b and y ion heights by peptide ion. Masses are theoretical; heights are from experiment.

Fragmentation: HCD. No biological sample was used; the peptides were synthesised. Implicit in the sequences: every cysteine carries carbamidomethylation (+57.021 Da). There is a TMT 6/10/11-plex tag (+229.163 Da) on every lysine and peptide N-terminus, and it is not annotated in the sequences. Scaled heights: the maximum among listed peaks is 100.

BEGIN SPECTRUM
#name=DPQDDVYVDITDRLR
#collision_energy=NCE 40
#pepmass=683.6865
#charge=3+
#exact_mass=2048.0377
175.119, 34.0 y1
222.656, 33.0 y3²⁺
280.169, 2.0 y4²⁺
288.203, 13.0 y2
330.693, 2.0 y5²⁺
345.197, 70.0 b1
387.235, 38.0 y6²⁺
442.250, 8.0 b2
444.304, 17.0 y3
444.749, 2.0 y7²⁺
494.283, 3.0 y8²⁺
559.331, 1.0 y4
570.308, 12.0 b3
575.814, 5.0 y9²⁺
625.349, 14.0 y10²⁺
682.862, 7.0 y11²⁺
685.335, 20.0 b4
740.376, 2.0 y12²⁺
773.463, 8.0 y6
800.362, 100.0 b5
852.931, 14.0 y14²⁺
881.428, 2.0 b13²⁺
888.490, 5.0 y7
899.431, 25.0 b6
987.558, 3.0 y8
1062.494, 10.0 b7
1150.621, 2.0 y9
1276.589, 5.0 b9
END SPECTRUM

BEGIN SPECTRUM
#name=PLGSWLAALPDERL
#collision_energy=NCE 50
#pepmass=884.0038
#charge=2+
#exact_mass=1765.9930
288.203, 48.0 y2
417.246, 91.0 y3
440.307, 44.0 b2
497.328, 61.0 b3
584.361, 100.0 b4
629.325, 20.0 y5
770.440, 62.0 b5
883.524, 43.0 b6
END SPECTRUM

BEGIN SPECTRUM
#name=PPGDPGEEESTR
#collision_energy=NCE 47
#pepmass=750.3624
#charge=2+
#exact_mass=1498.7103
175.119, 46.0 y1
276.167, 10.0 y2
327.223, 5.0 b1
363.199, 32.0 y3
481.297, 5.0 b3
492.241, 20.0 y4
596.324, 58.0 b4
621.284, 14.0 y5
750.398, 6.0 b6
807.348, 3.0 y7
879.441, 5.0 b7
904.401, 100.0 y8
1008.484, 2.0 b8
1173.502, 1.0 y11
END SPECTRUM